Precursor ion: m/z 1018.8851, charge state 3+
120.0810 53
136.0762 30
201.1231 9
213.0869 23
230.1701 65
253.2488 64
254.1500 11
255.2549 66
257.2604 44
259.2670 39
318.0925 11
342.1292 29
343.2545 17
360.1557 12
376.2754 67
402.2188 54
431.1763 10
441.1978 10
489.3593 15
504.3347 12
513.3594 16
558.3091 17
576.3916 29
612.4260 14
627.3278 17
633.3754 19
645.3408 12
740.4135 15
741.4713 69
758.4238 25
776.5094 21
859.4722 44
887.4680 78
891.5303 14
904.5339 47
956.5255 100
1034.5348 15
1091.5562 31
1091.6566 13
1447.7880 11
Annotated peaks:
887.4680: b7
376.2754: y1
230.1701: whole tag
402.2188: b2
120.0810: immonium F
859.4722: a7
1091.5562: b9
576.3916: y3
342.1292: internal PDE
758.4238: b6
776.5094: y5
627.3278: b5-H2O
558.3091: b4
740.4135: b6-H2O
489.3593: y2
1034.5348: b8
891.5303: y6
1091.6566: y8
360.1557: internal FPD
645.3408: b5
441.1978: internal PDEV
431.1763: internal DEVS
Proposed sequence: [TMT6plex]-GN[Deamidated]GVSLEFGLTAFPDEVSIDSLSIK[TMT6plex] (98%)
Modified residues: a TMT 6/10/11-plex tag on the N-terminus, deamidation on N2 and a TMT 6/10/11-plex tag on K25 | Elemental formula: C132[13C]8H222N28[15N]2O45 | Theoretical neutral mass: 3053.6214 Da | Mass error: +3.9 ppm | Matched intensity: 52% | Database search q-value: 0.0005 | Protein match: Mitochondrial glycoprotein (KIW84_034391, A0A9D4XZC5) | Taxon: Pisum sativum

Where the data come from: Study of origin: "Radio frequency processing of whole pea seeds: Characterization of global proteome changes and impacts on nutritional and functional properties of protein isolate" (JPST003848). Sample from Lathyrus oleraceus subsp. oleraceus. Experimental condition: material: seed protein isolate. The peptides result from digestion with trypsin. Tandem mass spectra were obtained on Q Exactive.